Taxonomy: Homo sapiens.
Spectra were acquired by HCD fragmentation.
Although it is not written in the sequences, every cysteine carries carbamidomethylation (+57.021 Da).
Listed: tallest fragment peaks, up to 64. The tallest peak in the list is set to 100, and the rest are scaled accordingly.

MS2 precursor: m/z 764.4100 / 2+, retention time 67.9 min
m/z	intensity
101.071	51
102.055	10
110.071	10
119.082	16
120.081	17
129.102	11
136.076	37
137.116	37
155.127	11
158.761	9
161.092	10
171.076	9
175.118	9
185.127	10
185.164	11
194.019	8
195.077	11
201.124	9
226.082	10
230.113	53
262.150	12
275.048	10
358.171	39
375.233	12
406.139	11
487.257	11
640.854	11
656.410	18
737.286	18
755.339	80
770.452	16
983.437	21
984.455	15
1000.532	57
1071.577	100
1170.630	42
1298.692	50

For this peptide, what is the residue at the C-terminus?
It is arginine (R).

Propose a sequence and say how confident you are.
TQQVATENPALISR
Assignment confidence: very high

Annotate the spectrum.
Imm-Q (101.07), Imm-E (102.06), y1 (175.12), int(AL) (185.13), int(IS) (201.12), b2 (230.11), y2 (262.15), b3 (358.17), y3 (375.23), y12-H2O^2+ (640.85), y6 (656.41), y7 (770.45), y9 (1000.53), y10 (1071.58), y11 (1170.63), y12 (1298.69)

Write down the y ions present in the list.
y1, y2, y3, y6, y7, y9, y10, y11 and y12.

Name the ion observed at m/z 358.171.
Identity of m/z 358.171: b3 - the first 3 residues (TQQ), charge 1+.